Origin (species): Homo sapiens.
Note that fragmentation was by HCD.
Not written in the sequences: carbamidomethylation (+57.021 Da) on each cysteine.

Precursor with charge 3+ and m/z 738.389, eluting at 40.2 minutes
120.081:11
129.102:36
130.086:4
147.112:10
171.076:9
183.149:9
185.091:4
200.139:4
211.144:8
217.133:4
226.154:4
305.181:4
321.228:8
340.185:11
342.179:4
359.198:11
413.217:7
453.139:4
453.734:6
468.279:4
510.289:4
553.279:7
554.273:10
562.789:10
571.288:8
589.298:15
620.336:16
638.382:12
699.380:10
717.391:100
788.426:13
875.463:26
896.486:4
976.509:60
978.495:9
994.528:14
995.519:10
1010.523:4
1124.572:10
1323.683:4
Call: KPLEGLSNGNNITSAPPFASAK, 0.99
Modifications: none; Monoisotopic mass: 2212.1488 Da; Cleavages seen: 13 of 21; Protein: Nuclear pore complex protein Nup50 (NUP50, Q9UKX7)
Fragment matches: y1 +K (147.112), y3 +SA (305.181), y6 +PFA (620.336), y7 +P (717.391), y7²⁺ (359.198), y8 +A (788.426), y9 +S (875.463), y10 +T (976.509), b2 +KP (226.154), b4 +LE (468.279), b6 +GL (638.382), b9 +SNG (896.486), b10 +N (1010.523), b11 +N (1124.572), b11²⁺ (562.789), y1-H2O (129.102), y1-NH3 (130.086), y2-H2O (200.139), y7-H2O (699.380), b3-H2O (321.228), b11-NH3²⁺ (554.273), internal PL-CO (183.149), internal PL (211.144), internal PLE (340.185), internal PPF (342.179), internal APPF (413.217), internal PLEGL (510.289), internal PPFASA (571.288), F immonium (120.081)